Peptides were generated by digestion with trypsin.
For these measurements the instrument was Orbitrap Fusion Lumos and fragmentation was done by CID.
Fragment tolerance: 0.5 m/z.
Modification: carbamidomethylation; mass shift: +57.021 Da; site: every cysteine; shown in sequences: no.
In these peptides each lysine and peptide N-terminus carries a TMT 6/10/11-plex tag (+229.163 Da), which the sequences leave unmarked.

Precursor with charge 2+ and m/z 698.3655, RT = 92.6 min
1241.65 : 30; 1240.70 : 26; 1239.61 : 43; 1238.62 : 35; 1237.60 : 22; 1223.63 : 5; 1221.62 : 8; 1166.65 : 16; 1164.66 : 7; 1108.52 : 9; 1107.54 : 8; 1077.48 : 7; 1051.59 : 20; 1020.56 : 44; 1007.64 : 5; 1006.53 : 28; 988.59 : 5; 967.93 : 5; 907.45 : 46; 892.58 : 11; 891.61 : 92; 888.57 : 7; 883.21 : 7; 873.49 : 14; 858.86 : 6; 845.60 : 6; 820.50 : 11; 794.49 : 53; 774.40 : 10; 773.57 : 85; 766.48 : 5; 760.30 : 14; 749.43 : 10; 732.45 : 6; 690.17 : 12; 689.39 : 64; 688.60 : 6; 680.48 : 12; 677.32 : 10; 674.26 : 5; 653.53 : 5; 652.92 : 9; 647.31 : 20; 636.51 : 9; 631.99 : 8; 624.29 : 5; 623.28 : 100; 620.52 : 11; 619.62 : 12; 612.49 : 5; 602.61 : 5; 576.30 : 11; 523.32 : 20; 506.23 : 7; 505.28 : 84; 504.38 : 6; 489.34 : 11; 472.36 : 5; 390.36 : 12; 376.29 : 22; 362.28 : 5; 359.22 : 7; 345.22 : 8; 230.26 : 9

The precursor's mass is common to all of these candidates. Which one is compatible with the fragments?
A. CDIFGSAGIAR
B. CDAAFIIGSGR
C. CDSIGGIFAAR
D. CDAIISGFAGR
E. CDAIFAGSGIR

CDAAFIIGSGR, labeled B. Matched b and y ions per candidate: 6 for A, 17 for B, 5 for C, 9 for D and 13 for E.

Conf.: high
Fragment matches: y4+ (376.29) | y5+ (489.34) | y7+ (749.43) | y8+ (820.50) | y9+ (891.61) | y10+ (1006.53) | b1+ (390.36) | b2+ (505.28) | b3+ (576.30) | b4+ (647.31) | b5+ (794.49) | b6+ (907.45) | b7+ (1020.56) | b8+ (1077.48) | b9+ (1164.66) | b10+ (1221.62) | y4-NH3+ (359.22) | y5-NH3+ (472.36) | y7-NH3+ (732.45) | y9-H2O+ (873.49) | y10-H2O+ (988.59) | a1+ (362.28) | a5+ (766.48) | prec-H2O++ (689.39) | b2+ M+1 (506.23) | y9+ M+1 (892.58) | y10+ M+1 (1007.64)